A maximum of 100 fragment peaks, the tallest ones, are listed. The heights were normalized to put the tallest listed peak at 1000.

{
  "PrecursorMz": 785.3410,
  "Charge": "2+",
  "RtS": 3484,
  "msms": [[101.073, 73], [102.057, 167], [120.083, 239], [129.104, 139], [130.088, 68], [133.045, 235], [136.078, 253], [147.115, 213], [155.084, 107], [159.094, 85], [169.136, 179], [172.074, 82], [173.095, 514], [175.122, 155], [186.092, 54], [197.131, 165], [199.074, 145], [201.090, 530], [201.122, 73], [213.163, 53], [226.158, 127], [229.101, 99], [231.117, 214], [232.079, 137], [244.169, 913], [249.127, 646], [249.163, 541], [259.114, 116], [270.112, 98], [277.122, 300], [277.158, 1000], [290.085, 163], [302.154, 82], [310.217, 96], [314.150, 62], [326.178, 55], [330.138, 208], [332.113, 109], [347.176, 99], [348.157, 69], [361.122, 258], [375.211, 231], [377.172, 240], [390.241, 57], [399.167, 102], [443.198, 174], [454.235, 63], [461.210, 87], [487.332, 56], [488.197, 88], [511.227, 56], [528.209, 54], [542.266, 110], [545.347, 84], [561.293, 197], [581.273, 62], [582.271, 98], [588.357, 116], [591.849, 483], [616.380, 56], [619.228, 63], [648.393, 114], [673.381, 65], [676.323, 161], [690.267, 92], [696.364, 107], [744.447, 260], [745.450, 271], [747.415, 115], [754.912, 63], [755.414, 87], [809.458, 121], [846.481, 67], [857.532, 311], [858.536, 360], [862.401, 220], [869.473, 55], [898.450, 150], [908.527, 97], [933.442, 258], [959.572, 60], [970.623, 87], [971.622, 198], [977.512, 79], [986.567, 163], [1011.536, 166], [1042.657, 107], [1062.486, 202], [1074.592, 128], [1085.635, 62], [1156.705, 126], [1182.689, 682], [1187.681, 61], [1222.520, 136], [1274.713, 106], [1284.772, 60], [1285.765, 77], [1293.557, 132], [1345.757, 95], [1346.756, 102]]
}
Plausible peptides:
1. EFAC[+57.0215]EAWDWMPK (99%)
PTMs: carbamidomethylation on C4 | Error: +15.7 ppm | Share of listed intensity explained: 31% | Bond coverage: 10 of 11 | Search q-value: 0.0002 | Precursor neutral mass: 1568.667 Da
Assigned peaks:
y(2): 244.169
a(2): 249.127
b(2): 277.122
y(7): 933.442
internal AC[+57.0215]E: 361.122
imm. F: 120.083
imm. C(cam): 133.045
y(3): 375.211
y(6): 862.401
y(1): 147.115
y(8): 1062.486
y(4): 561.293
a(1): 102.057
y(5): 676.323
y(1)-H2O: 129.104
y(9): 1222.520
y(10): 1293.557
y(2)-H2O: 226.158
b(2)-H2O: 259.114
b(6)-H2O: 690.267
internal WDW: 488.197
imm. W: 159.094
b(3): 348.157
y(1)-NH3: 130.088
b(5)-H2O: 619.228
Probable second peptide in the scan: AEEASEDLYASIDLVSDKLER (3+), giving y(1) 175.122, b(2) 201.090, y(4) 545.347, y(6) 747.415, y(7) 846.481, y(9) 1074.592, y(10) 1187.681, y(11) 1274.713, y(12) 1345.757

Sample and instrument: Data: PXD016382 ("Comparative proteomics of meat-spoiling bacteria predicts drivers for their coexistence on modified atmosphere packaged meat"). Sample conditions: material: bacterial cells; medium: meat simulation medium; time: exponential growth phase. The protease here was trypsin. Instrument used: Q Exactive HF-X. Fragmentation used: HCD.